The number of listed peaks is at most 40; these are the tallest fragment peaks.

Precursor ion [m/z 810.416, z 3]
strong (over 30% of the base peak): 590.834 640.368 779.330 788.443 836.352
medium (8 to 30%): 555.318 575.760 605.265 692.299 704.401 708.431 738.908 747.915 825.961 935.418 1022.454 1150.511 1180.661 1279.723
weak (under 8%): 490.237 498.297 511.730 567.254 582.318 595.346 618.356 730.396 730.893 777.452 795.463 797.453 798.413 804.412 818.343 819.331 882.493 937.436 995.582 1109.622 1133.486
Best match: IPVDGLLSSLNAVQSVGSSDSNNR
Assignment confidence: near certain
Other contenders: n/a
Molecular formula: C100H169N31O39 | Intensity explained: 60% | Cleavages seen: 15 of 23 | Order not fixed by the main ion series: I1-L6, S21-R24
Peak identities: 490.24 y4, 511.73 y10^2+, 575.76 y11^2+, 595.35 b6, 605.27 y5, 692.30 y6, 708.43 b7, 777.45 b8-H2O, 779.33 y7, 795.46 b8, 804.41 parent-H2O^3+, 818.34 y8-H2O, 819.33 y8-NH3, 836.35 y8, 882.49 b9, 935.42 y9, 995.58 b10, 1022.45 y10, 1109.62 b11, 1133.49 y11-NH3, 1150.51 y11, 1180.66 b12, 1279.72 b13

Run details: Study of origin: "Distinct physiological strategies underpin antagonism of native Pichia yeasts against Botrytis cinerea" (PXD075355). The study covers Pichia kudriavzevii and Pichia kluyveri. Experimental condition: material: cells from culture; treatment: mono-culture. The digest was prepared with trypsin. The instrument in this experiment was timsTOF Pro.